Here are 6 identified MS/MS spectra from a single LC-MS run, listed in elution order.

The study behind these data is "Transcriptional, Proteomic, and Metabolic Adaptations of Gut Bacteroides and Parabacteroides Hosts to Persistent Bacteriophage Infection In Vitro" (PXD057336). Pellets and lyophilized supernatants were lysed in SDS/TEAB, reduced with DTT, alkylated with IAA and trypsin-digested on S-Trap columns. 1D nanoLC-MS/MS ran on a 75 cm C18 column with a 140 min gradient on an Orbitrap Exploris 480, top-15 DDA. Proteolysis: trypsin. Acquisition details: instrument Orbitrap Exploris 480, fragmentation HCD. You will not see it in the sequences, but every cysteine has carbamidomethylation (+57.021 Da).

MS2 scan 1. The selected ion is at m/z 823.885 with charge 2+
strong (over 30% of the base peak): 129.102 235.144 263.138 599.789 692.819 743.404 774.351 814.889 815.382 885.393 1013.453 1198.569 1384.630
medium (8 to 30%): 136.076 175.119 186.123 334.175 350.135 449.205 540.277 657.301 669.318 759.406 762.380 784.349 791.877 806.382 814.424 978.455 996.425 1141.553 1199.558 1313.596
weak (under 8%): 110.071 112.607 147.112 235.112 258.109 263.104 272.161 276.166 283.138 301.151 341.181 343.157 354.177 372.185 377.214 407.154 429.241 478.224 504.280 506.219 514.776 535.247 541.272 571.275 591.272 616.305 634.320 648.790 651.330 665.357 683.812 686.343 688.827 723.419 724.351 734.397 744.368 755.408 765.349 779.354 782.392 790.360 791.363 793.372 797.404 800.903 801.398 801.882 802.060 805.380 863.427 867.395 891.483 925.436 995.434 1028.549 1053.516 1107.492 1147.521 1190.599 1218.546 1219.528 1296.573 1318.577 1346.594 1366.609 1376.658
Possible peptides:
#1 VYADGKQTDEYTTR - confident
Mods: none | Calculated monoisotopic mass: 1645.7584 Da | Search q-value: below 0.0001 | Order not shown by the fragments: none
Fragment annotation: 136.076 imm. Y; 175.119 y1; 186.123 int. GK; 235.144 a2; 263.138 b2; 276.166 y2; 301.151 int. DGK; 334.175 b3; 350.135 int. YAD; 372.185 int. ADGK; 377.214 y3; 407.154 int. YADG; 449.205 b4; 506.219 b5; 540.277 y4; 571.275 y9^2; 591.272 y10-NH3^2; 599.789 y10^2; 616.305 b6-H2O; 634.320 b6; 648.790 y11-NH3^2; 657.301 y11^2; 669.318 y5; 683.812 y12-H2O^2; 692.819 y12^2; 744.368 b7-H2O; 762.380 b7; 765.349 y13-H2O^2; 774.351 y13^2; 784.349 y6; 814.889 parent-H2O^2; 815.382 parent-NH3^2; 863.427 b8; 885.393 y7; 978.455 b9; 995.434 y8-H2O; 996.425 y8-NH3; 1013.453 y8; 1107.492 b10; 1141.553 y9; 1198.569 y10; 1296.573 y11-NH3; 1313.596 y11; 1366.609 y12-H2O; 1384.630 y12

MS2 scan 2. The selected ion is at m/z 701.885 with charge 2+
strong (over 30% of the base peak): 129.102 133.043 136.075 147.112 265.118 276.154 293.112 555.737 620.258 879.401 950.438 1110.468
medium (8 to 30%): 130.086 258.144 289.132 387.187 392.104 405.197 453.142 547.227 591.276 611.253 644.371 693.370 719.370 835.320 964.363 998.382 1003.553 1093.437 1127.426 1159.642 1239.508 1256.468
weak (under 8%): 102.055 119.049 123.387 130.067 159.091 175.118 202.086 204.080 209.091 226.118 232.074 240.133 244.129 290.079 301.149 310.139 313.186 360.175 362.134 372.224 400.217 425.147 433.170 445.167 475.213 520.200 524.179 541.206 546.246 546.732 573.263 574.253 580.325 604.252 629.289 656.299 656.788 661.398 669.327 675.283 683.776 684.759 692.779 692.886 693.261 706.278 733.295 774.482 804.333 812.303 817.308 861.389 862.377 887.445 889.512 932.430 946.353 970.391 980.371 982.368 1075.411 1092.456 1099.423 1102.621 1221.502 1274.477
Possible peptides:
#1 DKGVNDLSSALKR - probable
Mods: none | Calculated monoisotopic mass: 1401.7576 Da | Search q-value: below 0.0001 | Order not shown by the fragments: S8-K12
Fragment annotation: 175.118 y1; 226.118 b2-H2O; 244.129 b2; 301.149 b3; 372.224 a4; 400.217 b4; 580.325 y11^2; 629.289 b6; 644.371 y12^2; 661.398 y6; 692.886 parent-H2O^2; 693.370 parent-NH3^2; 774.482 y7; 889.512 y8; 1003.553 y9; 1102.621 y10; 1159.642 y11

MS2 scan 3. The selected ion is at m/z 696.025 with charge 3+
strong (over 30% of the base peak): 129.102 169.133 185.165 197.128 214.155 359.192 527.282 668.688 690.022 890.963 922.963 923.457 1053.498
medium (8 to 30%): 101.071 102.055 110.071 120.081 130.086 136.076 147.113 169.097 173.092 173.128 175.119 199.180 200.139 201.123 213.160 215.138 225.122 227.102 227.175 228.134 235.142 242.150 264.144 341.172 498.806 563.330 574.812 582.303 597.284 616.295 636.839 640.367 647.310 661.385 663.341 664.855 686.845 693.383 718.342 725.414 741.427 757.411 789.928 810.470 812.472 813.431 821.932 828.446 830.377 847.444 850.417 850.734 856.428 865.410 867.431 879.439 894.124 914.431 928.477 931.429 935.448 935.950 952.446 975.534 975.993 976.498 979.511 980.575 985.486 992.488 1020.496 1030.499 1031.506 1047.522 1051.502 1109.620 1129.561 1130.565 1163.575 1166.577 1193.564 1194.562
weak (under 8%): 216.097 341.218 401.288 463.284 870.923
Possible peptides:
#1 QLSDEQLM(ox)EAGVRPDLIR - confident
Mods: oxidation on M8 | Calculated monoisotopic mass: 2085.0525 Da | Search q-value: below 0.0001 | Order not shown by the fragments: G11-D15
Fragment annotation: 101.071 a1; 102.055 imm. E; 175.119 y1; 214.155 a2; 225.122 b2-NH3; 228.134 int. AGV; 242.150 b2; 401.288 y3; 463.284 y8^2; 498.806 y9^2; 563.330 y10^2; 636.839 y11^2; 661.385 y12-CH4SO^2; 690.022 parent-H2O^3; 693.383 y12^2; 725.414 y13-CH4SO^2; 757.411 y13^2; 813.431 y14-NH3^2; 821.932 y14^2; 847.444 y15-CH4SO^2; 870.923 y15-NH3^2; 879.439 y15^2; 890.963 y16-CH4SO^2; 922.963 y16^2; 979.511 y17^2
Probable second peptide in the scan: VIETKEQPLDTDYHEAVAVIPAPDK, charge 4, m/z 695.36; its peaks: 147.113 y1; 213.160 b2; 359.192 y3; 527.282 y5; 640.367 y6; 810.470 y8; 828.446 b7; 980.575 y10; 1109.620 y11

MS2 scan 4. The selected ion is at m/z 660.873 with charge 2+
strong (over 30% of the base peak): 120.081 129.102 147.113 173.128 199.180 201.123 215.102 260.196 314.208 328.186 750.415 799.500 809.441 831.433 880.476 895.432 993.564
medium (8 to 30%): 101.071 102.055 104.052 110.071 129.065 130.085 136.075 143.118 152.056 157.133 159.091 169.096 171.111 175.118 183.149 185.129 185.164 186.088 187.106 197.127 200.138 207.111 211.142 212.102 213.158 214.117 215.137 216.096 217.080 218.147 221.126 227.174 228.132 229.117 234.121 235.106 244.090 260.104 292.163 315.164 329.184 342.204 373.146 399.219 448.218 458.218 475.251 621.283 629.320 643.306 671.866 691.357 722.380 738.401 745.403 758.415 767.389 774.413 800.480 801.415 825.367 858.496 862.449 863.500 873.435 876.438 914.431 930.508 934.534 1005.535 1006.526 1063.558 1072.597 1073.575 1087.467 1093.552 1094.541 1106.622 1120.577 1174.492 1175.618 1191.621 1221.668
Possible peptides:
#1 VDLLAASDLYKL - confident
Mods: none | Calculated monoisotopic mass: 1319.7337 Da | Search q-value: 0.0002 | Order not shown by the fragments: S7-Y10, K11-L12
Fragment annotation: 136.075 imm. Y; 187.106 a2; 215.102 b2; 260.196 y2; 328.186 b3; 738.401 y6; 767.389 b8-H2O; 809.441 y7; 880.476 y8; 993.564 y9; 1221.668 y11

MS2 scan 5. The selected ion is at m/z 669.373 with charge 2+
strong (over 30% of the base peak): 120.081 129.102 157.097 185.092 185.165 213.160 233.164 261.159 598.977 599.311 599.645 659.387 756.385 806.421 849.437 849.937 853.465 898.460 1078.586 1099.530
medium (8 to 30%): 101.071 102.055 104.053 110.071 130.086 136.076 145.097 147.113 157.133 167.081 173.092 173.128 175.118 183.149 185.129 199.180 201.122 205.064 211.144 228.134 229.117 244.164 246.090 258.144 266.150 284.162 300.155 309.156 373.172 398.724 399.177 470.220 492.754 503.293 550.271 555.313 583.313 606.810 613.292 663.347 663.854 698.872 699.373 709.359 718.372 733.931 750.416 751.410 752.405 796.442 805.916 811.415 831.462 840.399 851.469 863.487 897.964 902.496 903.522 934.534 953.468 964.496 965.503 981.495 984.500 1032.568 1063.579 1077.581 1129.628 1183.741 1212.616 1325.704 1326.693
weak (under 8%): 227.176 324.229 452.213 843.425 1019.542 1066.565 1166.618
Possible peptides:
#1 FLLDEVLTYPK - probable
Mods: none | Calculated monoisotopic mass: 1336.7279 Da | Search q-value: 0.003 | Order not shown by the fragments: F1-L2, D4-Y9
Fragment annotation: 102.055 imm. E; 120.081 imm. F; 129.102 y1-H2O; 130.086 y1-NH3; 136.076 imm. Y; 147.113 y1; 233.164 a2; 244.164 y2; 261.159 b2; 699.373 b6-H2O; 831.462 y7-H2O; 964.496 y8; 1077.581 y9
Probable second peptide in the scan: LVPSVDALLDMGHGVNLTR, charge 3, m/z 669.69; its peaks: 175.118 y1; 213.160 b2; 503.293 y4; 796.442 y7; 853.465 y8; 984.500 y9; 1099.530 y10; 1212.616 y11; 1325.704 y12

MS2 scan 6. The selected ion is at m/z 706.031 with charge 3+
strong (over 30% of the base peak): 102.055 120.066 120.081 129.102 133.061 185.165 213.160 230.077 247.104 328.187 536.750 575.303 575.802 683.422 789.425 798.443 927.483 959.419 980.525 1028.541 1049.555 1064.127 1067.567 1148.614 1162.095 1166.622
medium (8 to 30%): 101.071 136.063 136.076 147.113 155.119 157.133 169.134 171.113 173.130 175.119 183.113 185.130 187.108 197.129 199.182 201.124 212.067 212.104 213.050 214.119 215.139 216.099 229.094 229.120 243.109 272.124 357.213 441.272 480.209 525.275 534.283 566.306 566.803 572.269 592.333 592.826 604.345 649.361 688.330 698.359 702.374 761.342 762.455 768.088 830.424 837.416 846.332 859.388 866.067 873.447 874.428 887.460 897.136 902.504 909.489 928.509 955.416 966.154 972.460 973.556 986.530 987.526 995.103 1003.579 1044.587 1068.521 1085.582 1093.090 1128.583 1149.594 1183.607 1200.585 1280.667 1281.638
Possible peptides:
#1 ECQEADIIIAALGQPNFVK - probable
Mods: only the fixed ones | Calculated monoisotopic mass: 2115.0670 Da | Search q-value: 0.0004 | Order not shown by the fragments: E1-I7, G13-Q14, P15-N16, F17-V18
Fragment annotation: 101.071 imm. Q; 102.055 a1; 120.081 imm. F; 129.102 y1-H2O; 147.113 y1; 197.129 y3^2; 604.345 y5; 789.425 y7; 846.332 b7; 902.504 y8; 959.419 b8; 973.556 y9; 1044.587 y10
Probable second peptide in the scan: VLDLIAHM(ox)ASVNN, charge 2, m/z 706.86; its peaks: 133.061 y1; 213.160 b2; 247.104 y2; 328.187 b3; 441.272 b4; 762.455 b7; 909.489 b8; 972.460 y9; 980.525 b9; 1166.622 b11; 1280.667 b12